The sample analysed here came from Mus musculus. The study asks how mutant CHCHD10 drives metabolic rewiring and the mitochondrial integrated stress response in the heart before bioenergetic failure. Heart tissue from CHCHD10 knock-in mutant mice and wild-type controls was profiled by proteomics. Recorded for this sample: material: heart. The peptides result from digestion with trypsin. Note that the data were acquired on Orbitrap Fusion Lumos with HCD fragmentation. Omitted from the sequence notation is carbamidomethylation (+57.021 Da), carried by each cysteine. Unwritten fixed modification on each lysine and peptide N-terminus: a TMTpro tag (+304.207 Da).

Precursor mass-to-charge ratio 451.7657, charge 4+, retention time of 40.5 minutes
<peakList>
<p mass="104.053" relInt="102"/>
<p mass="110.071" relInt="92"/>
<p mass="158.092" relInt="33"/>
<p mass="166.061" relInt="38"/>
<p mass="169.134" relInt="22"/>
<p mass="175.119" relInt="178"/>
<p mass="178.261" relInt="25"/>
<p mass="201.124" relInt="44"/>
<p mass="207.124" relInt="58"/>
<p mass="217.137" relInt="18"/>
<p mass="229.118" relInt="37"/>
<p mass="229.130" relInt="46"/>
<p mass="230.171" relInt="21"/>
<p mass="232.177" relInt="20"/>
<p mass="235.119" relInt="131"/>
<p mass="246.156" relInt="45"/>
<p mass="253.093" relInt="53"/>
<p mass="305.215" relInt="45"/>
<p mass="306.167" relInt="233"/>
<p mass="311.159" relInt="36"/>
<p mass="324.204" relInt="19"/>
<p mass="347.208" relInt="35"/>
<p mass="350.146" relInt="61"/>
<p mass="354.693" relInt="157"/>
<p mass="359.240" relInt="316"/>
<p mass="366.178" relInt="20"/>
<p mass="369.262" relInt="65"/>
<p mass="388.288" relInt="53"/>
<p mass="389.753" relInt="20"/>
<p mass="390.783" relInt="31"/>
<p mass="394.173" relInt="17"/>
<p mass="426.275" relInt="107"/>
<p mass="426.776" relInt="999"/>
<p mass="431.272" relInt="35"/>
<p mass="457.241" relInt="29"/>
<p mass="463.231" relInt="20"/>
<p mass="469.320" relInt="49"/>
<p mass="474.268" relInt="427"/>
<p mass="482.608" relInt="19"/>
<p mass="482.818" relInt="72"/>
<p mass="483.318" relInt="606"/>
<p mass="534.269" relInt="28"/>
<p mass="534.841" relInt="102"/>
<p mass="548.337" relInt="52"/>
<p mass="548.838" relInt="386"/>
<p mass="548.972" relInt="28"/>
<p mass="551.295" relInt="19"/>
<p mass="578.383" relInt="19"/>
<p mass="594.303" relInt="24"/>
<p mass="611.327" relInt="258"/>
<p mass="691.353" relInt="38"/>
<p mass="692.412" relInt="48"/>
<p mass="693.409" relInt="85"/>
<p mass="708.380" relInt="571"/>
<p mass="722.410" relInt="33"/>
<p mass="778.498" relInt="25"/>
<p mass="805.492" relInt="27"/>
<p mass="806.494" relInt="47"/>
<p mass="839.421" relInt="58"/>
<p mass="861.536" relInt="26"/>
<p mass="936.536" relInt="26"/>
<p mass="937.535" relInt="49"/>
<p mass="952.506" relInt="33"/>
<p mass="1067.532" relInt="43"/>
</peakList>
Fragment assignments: y1 175.119 | y2 246.156 | y3 359.240 | y4 474.268 | y5 611.327 | y5^2+ 306.167 | y6 708.380 | y6^2+ 354.693 | y7 839.421 | y8 952.506 | y9 1067.532 | y9^2+ 534.269 | b1^2+ 369.262 | b2^2+ 426.776 | b3^2+ 483.318 | b4^2+ 548.838 | b7^3+ 482.608 | y1-17 158.092 | y2-17 229.130 | y4-17 457.241 | y5-17 594.303 | y6-17 691.353 | int DL-28 201.124 | int PH-28 207.124 | int DL 229.118 | int PH 235.119 | int HD 253.093 | int PHD 350.146 | int HDL 366.178 | int PHDL 463.231 | Imm-M 104.053 | Imm-H 110.071 | tag ion 305.215
Likeliest peptide: KDLMPHDLAR
Match probability: 0.99
Also possible: n/a
Mods: only the fixed ones
Chemical formula: C67[13C]14H136N18[15N]4O21S
Calculated mass: 1803.0322 Da
Mass error: +0.8 ppm
Matched intensity: 81%
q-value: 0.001
Organism: Mus musculus
Peptide ends: one end was not made by the enzyme